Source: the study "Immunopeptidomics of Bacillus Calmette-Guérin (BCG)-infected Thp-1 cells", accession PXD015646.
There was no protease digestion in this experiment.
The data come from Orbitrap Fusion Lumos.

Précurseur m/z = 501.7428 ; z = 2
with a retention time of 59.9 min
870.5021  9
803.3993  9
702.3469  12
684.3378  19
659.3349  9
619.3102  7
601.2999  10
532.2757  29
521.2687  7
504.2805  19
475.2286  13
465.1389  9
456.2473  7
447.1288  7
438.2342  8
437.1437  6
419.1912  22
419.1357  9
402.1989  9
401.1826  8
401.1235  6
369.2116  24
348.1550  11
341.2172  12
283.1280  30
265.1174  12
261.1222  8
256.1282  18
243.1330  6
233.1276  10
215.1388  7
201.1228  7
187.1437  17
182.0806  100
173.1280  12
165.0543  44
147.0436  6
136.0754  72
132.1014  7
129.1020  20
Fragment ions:
y1 182.0806
imm(Y) 136.0754
y2 283.1280
b5 532.2757
int PSAI 369.2116
b4 419.1912
a5 504.2805
int PSA 256.1282
b7-H2O 702.3469
y2-H2O 265.1174
int IS-CO 173.1280
b3 348.1550
a2 233.1276
b6-H2O 601.2999
b4-H2O 401.1826
b2 261.1222
b6 619.3102
int PSAIS 456.2473
int IS 201.1228
Leading candidate: YPSAISTTY
Estimated probability: 99%
Competing matches: none in contention
PTMs: none; Theoretical neutral mass: 1001.4706 Da; Precursor mass error: +0.5 ppm; Matched intensity: 64%; Bonds covered: 7 of 8; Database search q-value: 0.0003; Residues the ladder does not order: Y1-P2